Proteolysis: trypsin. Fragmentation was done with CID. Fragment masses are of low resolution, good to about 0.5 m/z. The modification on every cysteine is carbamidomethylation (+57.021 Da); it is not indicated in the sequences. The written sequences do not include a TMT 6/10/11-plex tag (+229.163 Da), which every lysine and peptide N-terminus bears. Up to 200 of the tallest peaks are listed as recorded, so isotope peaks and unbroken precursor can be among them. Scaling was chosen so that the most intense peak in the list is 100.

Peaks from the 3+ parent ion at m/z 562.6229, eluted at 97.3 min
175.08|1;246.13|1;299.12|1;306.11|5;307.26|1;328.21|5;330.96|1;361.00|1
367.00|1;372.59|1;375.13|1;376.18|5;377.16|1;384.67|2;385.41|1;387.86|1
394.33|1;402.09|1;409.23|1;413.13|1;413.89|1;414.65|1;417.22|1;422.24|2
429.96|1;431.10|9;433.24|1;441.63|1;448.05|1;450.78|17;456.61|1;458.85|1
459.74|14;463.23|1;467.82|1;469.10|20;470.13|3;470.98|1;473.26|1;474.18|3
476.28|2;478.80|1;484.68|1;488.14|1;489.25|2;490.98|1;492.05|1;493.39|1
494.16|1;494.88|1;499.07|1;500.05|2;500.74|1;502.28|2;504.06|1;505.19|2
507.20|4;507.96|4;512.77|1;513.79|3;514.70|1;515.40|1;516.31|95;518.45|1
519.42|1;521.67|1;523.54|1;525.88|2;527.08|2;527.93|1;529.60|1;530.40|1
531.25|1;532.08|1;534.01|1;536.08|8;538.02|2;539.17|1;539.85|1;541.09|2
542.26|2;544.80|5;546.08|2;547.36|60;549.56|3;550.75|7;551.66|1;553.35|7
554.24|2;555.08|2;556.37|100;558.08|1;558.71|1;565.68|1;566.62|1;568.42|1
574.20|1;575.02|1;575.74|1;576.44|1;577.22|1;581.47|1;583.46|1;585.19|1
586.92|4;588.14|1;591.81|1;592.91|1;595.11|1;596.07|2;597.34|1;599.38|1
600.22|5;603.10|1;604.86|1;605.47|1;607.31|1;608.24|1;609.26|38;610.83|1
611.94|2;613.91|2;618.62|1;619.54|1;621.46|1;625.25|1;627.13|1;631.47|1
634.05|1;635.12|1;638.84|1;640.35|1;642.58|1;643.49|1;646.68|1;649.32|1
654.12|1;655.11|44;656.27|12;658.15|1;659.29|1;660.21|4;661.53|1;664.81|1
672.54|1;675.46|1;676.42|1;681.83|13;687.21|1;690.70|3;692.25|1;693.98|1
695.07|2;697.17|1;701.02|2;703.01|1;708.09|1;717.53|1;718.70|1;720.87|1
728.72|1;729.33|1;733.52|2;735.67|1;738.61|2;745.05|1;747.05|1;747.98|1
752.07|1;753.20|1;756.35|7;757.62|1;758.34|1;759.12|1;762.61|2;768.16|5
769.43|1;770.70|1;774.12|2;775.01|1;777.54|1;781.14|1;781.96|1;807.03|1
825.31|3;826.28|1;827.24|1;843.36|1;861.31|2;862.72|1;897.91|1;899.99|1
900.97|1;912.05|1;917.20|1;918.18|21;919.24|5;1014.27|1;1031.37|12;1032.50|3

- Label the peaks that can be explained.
  y(2) = 306.11; y(3) = 469.10; y(5) = 655.11; y(5) 2+ = 328.21; y(6) = 768.16; y(6) 2+ = 384.67; y(7) = 825.31; y(9) 2+ = 513.79; b(2) = 474.18; b(4) = 660.21; b(6) 2+ = 431.10; b(7) = 918.18; b(7) 2+ = 459.74; b(8) = 1031.37; b(8) 2+ = 516.31; b(10) 2+ = 609.26; b(11) 2+ = 690.70; b(7)-H2O 2+ = 450.78; b(8)-H2O 2+ = 507.20; b(10)-H2O 2+ = 600.22; b(11)-H2O 2+ = 681.83; y(3) isotope = 470.13; y(5) isotope = 656.27; y(7) isotope = 826.28; b(7) isotope = 919.24; b(8) isotope = 1032.50

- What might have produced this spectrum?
  MIGENSGLVSYMR, 0.99